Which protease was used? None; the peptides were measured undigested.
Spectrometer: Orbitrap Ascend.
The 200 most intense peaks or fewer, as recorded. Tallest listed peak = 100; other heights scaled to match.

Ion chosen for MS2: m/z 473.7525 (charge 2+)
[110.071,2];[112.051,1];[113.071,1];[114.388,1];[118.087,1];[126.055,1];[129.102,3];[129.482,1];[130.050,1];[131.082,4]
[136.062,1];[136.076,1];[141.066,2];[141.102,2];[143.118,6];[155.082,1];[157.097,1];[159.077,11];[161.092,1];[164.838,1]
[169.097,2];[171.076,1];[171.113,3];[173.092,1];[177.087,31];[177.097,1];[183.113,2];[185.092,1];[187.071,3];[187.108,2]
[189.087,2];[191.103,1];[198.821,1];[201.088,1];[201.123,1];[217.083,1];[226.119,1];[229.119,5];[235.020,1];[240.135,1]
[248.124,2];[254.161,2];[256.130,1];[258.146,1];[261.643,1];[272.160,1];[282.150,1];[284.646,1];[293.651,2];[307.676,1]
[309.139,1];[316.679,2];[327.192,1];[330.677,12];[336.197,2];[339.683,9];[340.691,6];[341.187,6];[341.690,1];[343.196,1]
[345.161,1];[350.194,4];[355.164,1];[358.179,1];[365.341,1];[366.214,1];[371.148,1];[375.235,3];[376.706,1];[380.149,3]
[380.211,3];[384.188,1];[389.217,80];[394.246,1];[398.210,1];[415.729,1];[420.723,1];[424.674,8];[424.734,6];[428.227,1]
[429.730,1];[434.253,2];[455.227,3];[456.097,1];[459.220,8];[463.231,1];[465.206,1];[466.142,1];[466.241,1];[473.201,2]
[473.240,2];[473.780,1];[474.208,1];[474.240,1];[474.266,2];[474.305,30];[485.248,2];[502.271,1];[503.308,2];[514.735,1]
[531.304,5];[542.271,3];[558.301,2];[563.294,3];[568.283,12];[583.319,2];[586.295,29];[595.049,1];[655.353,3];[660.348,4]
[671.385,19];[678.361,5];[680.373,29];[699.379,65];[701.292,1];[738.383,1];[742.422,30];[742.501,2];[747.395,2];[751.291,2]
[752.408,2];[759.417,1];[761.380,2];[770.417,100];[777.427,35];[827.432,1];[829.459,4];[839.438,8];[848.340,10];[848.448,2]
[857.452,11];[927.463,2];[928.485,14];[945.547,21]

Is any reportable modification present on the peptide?
No modifications to list.

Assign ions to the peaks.
| m/z | ion |
|---|---|
| 177.087 | y2 +SA |
| 248.124 | y3 +A |
| 254.161 | b2 +RP |
| 428.227 | b4 +SS |
| 485.248 | b5 +G |
| 586.295 | b6 +T |
| 293.651 | b6²⁺ |
| 699.379 | b7 +L |
| 350.194 | b7²⁺ |
| 770.417 | b8 +A |
| 857.452 | b9 +S |
| 159.077 | y2-H2O |
| 343.196 | y4-H2O |
| 568.283 | b6-H2O |
| 284.646 | b6-H2O²⁺ |
| 752.408 | b8-H2O |
| 376.706 | b8-H2O²⁺ |
| 839.438 | b9-H2O |
| 558.301 | a6 |
| 671.385 | a7 |
| 742.422 | a8 |
| 829.459 | a9 |
| 157.097 | internal PS-CO |
| 185.092 | internal PS |
| 272.160 | internal GTL |

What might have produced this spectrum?
RPSSGTLASA
Confidence in the match: very strong
Runners-up: none

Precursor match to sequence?
That is an error of +2.6 ppm, since the calculated m/z is 473.7513.

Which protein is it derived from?
Disabled homolog 2-interacting protein (DAB2IP, Q5VWQ8), residues 947 to 956.